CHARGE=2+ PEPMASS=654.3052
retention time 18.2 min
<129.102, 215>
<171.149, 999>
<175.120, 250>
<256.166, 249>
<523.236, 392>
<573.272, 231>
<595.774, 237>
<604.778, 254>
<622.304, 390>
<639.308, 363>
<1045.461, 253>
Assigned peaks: 175.12 [y1+ +R] | 639.31 [y5+] | 604.78 [y10++] | 256.17 [b3+ +VVG] | 595.77 [y10-H2O++] | 171.15 [a2+] | 622.30 [parent-CH4SO++]
Suggested sequence: VVGM[+15.9949]EHYETAR (90%)
Mods: oxidation on M4; Molecular formula: C55H86N16O19S; Calculated mass: 1306.5976 Da; Bond coverage: 4 of 10; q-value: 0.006; Protein: ATP synthase subunit beta (PANT1444_LOCUS20575, A0A7S0I4T9); Protein positions: 379-389; Species: Phaeocystis antarctica; Residues the ladder does not order: V2-G3, M4-H6, Y7-A10

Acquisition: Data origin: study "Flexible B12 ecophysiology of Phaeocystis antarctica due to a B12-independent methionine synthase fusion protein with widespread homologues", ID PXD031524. The sample material stems from Phaeocystis antarctica. Tryptic digests of culture proteins; trap and C18 reverse-phase nano-LC (140 min gradient) on a Q Exactive Orbitrap, data-dependent top-10 MS2, label-free. Peptides were produced with trypsin as the protease. The measurements were made on Q Exactive.